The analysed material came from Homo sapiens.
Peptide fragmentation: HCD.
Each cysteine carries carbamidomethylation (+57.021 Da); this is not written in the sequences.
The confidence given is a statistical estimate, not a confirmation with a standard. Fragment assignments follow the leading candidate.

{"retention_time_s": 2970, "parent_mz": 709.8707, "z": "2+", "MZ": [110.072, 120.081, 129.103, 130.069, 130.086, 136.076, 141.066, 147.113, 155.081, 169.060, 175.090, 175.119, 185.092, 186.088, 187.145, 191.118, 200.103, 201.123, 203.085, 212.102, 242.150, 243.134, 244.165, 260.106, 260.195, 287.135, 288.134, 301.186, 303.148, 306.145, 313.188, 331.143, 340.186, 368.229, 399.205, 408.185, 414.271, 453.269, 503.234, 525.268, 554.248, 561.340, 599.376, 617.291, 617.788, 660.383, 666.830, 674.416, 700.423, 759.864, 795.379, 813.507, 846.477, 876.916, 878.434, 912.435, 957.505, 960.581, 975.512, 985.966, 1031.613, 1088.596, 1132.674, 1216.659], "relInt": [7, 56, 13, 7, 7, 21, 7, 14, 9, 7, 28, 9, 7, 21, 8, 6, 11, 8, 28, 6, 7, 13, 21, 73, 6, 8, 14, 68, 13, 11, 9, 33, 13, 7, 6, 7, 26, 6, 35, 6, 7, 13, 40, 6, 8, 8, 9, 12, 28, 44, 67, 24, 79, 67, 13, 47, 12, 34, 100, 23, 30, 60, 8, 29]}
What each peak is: 120.081 is F immonium | 129.103 is y1-H2O | 130.086 is y1-NH3 | 147.113 is y1 | 155.081 is int. GP | 175.090 is a2 | 200.103 is int. AGA | 203.085 is b2 | 242.150 is int. GAL | 243.134 is int. LE | 244.165 is y2 | 260.106 is b3 | 301.186 is y3 | 303.148 is a4 | 313.188 is int. AGAL | 331.143 is b4 | 414.271 is y4 | 561.340 is y5 | 674.416 is y6 | 846.477 is y8 | 957.505 is y9-H2O | 975.512 is y9 | 1088.596 is y10 | 1216.659 is y12
Sequences that fit: {"MAGALEGDLFIGPK": 0.50, "MAGALEGDIFIGPK": 0.50}
Neutral mass: 1417.727 Da
Probably mixed in: ANTTAFLTPLEIK (2+), giving 186.088 is b2 | 260.195 is y2 | 287.135 is b3 | 599.376 is y5 | 700.423 is y6 | 813.507 is y7 | 960.581 is y8 | 1031.613 is y9